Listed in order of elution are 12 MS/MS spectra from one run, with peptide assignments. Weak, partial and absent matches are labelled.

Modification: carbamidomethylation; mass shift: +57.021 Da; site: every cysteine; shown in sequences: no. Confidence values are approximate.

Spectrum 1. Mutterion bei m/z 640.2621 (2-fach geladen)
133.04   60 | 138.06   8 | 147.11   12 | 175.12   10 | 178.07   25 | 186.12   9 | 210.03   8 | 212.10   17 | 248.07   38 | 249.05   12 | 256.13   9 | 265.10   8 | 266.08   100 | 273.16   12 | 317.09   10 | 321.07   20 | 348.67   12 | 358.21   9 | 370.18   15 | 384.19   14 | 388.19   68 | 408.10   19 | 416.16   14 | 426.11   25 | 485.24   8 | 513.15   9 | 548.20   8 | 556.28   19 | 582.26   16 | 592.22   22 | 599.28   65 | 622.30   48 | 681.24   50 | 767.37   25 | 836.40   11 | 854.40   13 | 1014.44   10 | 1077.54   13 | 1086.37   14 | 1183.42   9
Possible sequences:
  SGKDPNPASCCS	99%
Peak assignments: y2+ (266.08); b4+ (388.19); b6+ (599.28); immonium C(cam) (133.04); y6+ (681.24); y2-H2O+ (248.07); b8+ (767.37); y3+ (426.11); int(CC) (321.07); y3-H2O+ (408.10); int(PN) (212.10); b6-NH3+ (582.26); b4-H2O+ (370.18); b8++ (384.19); int(PASC) (416.16); b9+ (854.40); b3+ (273.16); b7++ (348.67); b9-H2O+ (836.40); b10+ (1014.44); int(GK) (186.12); y4+ (513.15); b3-NH3+ (256.13); b5+ (485.24)

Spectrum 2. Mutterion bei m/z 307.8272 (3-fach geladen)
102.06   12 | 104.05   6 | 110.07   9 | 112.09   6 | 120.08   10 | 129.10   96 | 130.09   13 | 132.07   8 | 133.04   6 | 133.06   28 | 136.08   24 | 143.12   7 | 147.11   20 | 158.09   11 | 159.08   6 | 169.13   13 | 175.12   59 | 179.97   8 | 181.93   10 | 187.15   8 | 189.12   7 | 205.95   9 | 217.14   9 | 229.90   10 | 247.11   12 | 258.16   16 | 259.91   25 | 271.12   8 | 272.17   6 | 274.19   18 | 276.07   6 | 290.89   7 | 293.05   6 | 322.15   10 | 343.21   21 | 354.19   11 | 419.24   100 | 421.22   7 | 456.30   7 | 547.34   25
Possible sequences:
  VDCKPFR	95%
Peak assignments: y3+ (419.24); y1+ (175.12); y4+ (547.34); y5++ (354.19); y1-NH3+ (158.09); immonium F (120.08); immonium R-NH3 (112.09); immonium C(cam) (133.04)

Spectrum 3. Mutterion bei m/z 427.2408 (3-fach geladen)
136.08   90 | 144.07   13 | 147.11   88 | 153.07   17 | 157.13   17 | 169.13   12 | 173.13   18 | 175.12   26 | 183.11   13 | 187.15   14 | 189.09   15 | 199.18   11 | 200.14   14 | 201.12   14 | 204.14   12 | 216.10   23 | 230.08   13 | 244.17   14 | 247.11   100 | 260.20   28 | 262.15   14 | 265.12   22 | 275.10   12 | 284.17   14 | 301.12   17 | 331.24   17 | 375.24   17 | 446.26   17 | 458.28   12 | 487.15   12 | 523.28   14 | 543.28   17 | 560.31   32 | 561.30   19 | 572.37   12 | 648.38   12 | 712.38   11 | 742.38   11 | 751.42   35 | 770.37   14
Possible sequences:
  VTNLTPQEIHK	90%
Peak assignments: y1+ (147.11); y6+ (751.42); a2+ (173.13); b2+ (201.12); y2+ (284.17); b2-H2O+ (183.11)

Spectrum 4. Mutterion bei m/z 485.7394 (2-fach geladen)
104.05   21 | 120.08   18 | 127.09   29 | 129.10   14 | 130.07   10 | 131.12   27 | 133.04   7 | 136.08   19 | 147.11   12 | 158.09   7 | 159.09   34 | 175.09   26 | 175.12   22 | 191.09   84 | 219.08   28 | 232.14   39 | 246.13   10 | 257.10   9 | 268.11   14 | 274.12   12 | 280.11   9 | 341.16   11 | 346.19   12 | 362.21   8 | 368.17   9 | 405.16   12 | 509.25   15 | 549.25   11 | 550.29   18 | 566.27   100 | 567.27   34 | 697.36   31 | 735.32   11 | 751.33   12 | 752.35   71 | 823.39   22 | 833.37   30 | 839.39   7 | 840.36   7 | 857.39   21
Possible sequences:
  ICFSTNTK	99%
Peak assignments: y6+ (697.36); y7+ (857.39); immonium F (120.08); y5+ (550.29); y1-H2O+ (129.10); b2+ (274.12); y1+ (147.11); a2+ (246.13); y3+ (362.21); y7-NH3+ (840.36); immonium C(cam) (133.04); y7-H2O+ (839.39)

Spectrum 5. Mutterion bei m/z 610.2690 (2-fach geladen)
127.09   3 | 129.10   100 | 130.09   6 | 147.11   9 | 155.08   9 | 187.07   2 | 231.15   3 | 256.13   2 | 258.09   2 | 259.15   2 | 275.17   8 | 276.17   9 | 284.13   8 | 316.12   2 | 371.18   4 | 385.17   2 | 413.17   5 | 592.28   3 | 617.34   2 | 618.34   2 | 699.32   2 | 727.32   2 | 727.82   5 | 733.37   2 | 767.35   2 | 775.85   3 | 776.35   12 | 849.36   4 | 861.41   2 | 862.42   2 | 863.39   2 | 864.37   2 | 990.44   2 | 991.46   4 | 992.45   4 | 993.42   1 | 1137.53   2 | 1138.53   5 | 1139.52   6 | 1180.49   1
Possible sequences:
  CPLPCPSTCK	90%
Peak assignments: y1-H2O+ (129.10); y1+ (147.11); y1-NH3+ (130.09); y7+ (849.36); b3+ (371.18); y5+ (592.28); b2+ (258.09)

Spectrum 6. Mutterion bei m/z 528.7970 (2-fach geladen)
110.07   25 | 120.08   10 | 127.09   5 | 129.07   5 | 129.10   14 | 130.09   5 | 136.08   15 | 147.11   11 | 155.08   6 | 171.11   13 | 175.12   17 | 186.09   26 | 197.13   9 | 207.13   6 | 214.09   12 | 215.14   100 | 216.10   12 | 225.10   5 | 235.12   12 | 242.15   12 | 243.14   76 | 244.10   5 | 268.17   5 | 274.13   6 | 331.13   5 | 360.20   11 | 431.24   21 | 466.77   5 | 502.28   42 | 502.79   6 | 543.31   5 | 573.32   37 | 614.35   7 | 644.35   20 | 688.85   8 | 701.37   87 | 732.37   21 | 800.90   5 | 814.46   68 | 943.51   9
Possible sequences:
  LELGAAAAGGAR	99%
Peak assignments: a2+ (215.14); y9+ (701.37); b2+ (243.14); y10+ (814.46); y6+ (502.28); y7+ (573.32); y5+ (431.24); y8+ (644.35); y1+ (175.12); int(LG) (171.11); int(LGA) (242.15); y4+ (360.20); y11+ (943.51); int(GA) (129.07)

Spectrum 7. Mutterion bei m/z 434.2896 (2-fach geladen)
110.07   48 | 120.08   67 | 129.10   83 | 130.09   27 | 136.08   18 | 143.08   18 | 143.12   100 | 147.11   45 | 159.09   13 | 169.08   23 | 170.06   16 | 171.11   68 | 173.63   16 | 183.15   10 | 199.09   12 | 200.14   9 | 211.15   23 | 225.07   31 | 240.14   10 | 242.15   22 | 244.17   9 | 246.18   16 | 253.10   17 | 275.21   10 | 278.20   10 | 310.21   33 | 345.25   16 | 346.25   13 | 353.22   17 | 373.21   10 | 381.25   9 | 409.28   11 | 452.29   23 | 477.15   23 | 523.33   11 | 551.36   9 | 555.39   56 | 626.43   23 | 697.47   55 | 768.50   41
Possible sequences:
  VAAAPLVVK	99%
Peak assignments: a2+ (143.12); y1-H2O+ (129.10); b2+ (171.11); y5+ (555.39); y7+ (697.47); y1+ (147.11); y8+ (768.50); int(PLV) (310.21); y1-NH3+ (130.09); y6+ (626.43); int(PL) (211.15); b3+ (242.15); int(AA) (143.08); int(AAPL) (353.22); y2+ (246.18); y3+ (345.25); b6+ (523.33); int(PLVV) (409.28); y5++ (278.20); int(AAP) (240.14); int(PL-CO) (183.15)

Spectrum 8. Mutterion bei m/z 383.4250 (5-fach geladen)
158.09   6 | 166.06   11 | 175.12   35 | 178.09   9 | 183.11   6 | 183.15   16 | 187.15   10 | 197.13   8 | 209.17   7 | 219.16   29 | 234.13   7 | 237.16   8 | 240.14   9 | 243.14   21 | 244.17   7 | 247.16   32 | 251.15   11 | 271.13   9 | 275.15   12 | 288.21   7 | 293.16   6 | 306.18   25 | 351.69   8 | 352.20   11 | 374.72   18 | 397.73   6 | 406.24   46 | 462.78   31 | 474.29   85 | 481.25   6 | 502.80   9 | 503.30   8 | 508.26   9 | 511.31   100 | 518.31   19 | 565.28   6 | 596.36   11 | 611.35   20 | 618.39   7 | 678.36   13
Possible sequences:
  TLHEQLGLPLHRPVFR	99%
Peak assignments: y8++ (511.31); y6++ (406.24); y1+ (175.12); y7++ (462.78); b11-H2O++ (611.35); y4+ (518.31); int(LH) (251.15); y10++ (596.36); b3+ (352.20); a2+ (187.15); y8-NH3++ (502.80); int(LHEQ) (508.26); b2-H2O+ (197.13); y1-NH3+ (158.09); y6-NH3++ (397.73)

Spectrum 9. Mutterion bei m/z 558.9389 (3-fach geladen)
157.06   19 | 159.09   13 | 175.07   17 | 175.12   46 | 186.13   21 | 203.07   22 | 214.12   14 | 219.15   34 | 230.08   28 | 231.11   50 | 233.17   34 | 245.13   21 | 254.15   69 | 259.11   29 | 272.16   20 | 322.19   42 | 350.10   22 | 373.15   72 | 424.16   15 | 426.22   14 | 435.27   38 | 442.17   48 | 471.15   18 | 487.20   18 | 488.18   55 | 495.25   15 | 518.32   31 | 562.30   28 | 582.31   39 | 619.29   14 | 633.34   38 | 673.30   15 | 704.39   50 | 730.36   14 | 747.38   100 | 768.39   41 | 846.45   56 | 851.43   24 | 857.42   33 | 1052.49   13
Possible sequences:
  FVNVYTEFHEFSR	60%
  something else	40%
Peak assignments: y1+ (175.12); a2+ (219.15); y8+ (1052.49)

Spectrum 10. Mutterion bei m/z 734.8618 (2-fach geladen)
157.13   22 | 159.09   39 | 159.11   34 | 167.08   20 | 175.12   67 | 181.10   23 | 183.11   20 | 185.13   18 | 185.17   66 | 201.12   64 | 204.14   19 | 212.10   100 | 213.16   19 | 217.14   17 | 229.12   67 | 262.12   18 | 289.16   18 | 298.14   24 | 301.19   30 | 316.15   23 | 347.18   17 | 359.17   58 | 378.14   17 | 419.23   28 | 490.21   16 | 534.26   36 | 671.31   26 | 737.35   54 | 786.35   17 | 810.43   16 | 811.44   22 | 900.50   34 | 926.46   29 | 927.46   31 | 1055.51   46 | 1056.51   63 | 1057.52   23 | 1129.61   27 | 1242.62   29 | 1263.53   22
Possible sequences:
  LDSVEDFNNFIR	90%
Peak assignments: y1+ (175.12); b2+ (229.12); a2+ (201.12); b3-H2O+ (298.14); b3+ (316.15); y6+ (810.43)

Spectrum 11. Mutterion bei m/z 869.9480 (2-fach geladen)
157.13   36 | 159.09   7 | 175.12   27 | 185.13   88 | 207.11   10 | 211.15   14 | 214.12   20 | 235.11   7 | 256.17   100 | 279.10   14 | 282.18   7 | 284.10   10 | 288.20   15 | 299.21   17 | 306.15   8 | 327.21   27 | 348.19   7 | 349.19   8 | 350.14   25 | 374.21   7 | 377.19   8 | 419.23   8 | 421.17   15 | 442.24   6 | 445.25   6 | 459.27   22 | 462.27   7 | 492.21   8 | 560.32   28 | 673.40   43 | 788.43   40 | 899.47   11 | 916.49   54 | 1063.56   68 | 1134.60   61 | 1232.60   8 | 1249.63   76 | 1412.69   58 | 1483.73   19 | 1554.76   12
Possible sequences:
  LAAAYDAFQDLTGNLR	99%
Peak assignments: b3+ (256.17); b2+ (185.13); y11+ (1249.63); y9+ (1063.56); y10+ (1134.60); y12+ (1412.69); y8+ (916.49); y6+ (673.40); y7+ (788.43); a2+ (157.13); y5+ (560.32); y1+ (175.12); b4+ (327.21); int(AYD) (350.14); y4+ (459.27); int(AAA) (214.12); y13+ (1483.73); a4+ (299.21); int(AAYD) (421.17); y2+ (288.20); int(YD) (279.10); y14+ (1554.76); y8-NH3+ (899.47); int(AY-CO) (207.11); int(AAY) (306.15); int(AAAY) (377.19); y11-NH3+ (1232.60); int(AY) (235.11)

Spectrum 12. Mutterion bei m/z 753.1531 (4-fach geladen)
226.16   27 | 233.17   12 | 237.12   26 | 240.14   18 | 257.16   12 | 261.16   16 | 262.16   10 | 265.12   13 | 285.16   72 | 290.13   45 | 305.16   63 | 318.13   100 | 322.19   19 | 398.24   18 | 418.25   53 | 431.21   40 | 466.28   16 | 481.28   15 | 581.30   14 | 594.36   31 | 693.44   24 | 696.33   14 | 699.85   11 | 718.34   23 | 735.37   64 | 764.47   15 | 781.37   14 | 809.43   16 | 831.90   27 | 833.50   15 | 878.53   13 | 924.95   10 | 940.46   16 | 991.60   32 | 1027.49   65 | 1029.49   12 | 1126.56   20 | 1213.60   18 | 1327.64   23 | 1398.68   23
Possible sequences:
  GNLIPKPASLVASVTYANSVSMLDDKYR	99%
Peak assignments: b3+ (285.16); y8+ (1027.49); b10+ (991.60); int(PKPASL) (594.36); y14++ (831.90); int(PK) (226.16); int(TY-CO) (237.12); y12+ (1398.68); y11+ (1327.64); y9+ (1126.56); b4+ (398.24); y10+ (1213.60); y7+ (940.46); y3+ (466.28); y6+ (809.43); int(PKPAS) (481.28); y5+ (696.33); y4+ (581.30); y13++ (781.37); b9+ (878.53); int(TY) (265.12); a3+ (257.16); y12++ (699.85); y16++ (924.95)

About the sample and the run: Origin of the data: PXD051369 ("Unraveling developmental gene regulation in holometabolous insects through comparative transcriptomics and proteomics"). Sample from Bombyx mori. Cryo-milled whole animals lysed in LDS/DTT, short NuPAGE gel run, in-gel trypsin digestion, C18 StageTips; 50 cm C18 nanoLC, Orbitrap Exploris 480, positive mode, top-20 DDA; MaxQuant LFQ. The sample: material: whole animal; time: egg, freshly laid (white); stage: egg. The protein sample was treated with trypsin for digestion. The peptide ions were fragmented by HCD; the mass spectrometer was Orbitrap Exploris 480.